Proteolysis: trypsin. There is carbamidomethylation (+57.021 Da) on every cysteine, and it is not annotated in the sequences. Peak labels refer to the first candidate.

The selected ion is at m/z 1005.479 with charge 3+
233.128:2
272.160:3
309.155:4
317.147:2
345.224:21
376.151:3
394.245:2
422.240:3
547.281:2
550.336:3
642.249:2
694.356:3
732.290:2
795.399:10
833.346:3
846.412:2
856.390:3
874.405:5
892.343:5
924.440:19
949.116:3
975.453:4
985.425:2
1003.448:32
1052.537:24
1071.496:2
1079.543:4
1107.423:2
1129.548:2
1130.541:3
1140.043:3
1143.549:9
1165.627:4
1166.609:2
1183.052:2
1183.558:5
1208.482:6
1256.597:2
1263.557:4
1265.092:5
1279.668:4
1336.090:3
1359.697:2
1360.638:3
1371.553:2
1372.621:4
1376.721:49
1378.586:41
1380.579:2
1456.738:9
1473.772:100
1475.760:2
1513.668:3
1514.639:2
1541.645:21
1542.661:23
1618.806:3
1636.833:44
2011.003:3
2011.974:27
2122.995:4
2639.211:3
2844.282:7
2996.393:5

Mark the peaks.
345.224 is y3 +LGR; 547.281 is y5 +SD; 694.356 is y6 +F; 795.399 is y7 +T; 924.440 is y8 +E; 1052.537 is y9 +K; 1165.627 is y10 +I; 1279.668 is y11 +N; 1376.721 is y12 +P; 1473.772 is y13 +P; 1636.833 is y14 +Y; 2011.974 is y17 +PYD; 1183.052 is y20^2 +SHE; 2844.282 is y24; 272.160 is b3 +AVT; 874.405 is b8; 1003.448 is b9 +E; 1263.557 is b11 +PY; 1378.586 is b12 +D; 1541.645 is b13 +Y; 1359.697 is y12-NH3; 1456.738 is y13-NH3; 1618.806 is y14-H2O; 2122.995 is y18-H2O; 1130.541 is y19-H2O^2; 2639.211 is y22-NH3; 856.390 is b8-H2O; 985.425 is b9-H2O; 846.412 is a8; 975.453 is a9; 309.155 is int PPN; 317.147 is int TSQ; 376.151 is int PYD; 422.240 is int PPNI; 550.336 is int PPNIK; 1542.661 is b13 iso1

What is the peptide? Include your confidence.
AVTSQYSHEPYDYPPNIKETFSDLGR
Probability: 99%